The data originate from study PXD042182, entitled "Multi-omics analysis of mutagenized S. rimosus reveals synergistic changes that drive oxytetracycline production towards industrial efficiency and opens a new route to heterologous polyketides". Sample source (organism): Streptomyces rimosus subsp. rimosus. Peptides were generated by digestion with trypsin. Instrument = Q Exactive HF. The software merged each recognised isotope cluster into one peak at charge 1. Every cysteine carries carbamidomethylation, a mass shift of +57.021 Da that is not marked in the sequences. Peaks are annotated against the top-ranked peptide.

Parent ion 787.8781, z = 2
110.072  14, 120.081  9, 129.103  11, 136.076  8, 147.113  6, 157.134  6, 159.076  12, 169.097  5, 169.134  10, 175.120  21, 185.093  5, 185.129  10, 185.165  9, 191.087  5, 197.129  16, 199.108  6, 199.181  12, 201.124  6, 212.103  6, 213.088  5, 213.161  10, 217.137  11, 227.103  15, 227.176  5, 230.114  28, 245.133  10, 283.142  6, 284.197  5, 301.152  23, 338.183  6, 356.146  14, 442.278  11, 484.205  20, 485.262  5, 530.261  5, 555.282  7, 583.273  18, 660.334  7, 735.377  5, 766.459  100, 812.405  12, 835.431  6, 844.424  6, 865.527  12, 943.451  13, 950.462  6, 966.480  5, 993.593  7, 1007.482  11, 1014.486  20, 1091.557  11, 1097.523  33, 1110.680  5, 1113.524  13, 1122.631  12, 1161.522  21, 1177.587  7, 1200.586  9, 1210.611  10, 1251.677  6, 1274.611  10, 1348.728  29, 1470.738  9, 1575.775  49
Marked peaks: y1 (175.120); y2 (338.183); y6 (812.405); y7 (943.451); y8 (1014.486); y9 (1161.522); y10 (1274.611); b2 (159.076); b3 (230.114); b4 (301.152); y9-CH4SO (1097.523); y10-CH4SO (1210.611); b3-H2O (212.103); b4-H2O (283.142); F immonium (120.081); Y immonium (136.076)
What it could be: {"SAAAIM(ox)AMNNVFYR": 0.99}
PTMs: oxidation on M6 | Formula: C68H107N19O20S2 | Matched intensity: 29% | Bonds covered: 9 of 13 | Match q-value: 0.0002 | From protein: Alkyl hydroperoxide reductase AhpD (ahpD2, A0ABY3Z023) | Location: 73-86 | Organism: Streptomyces rimosus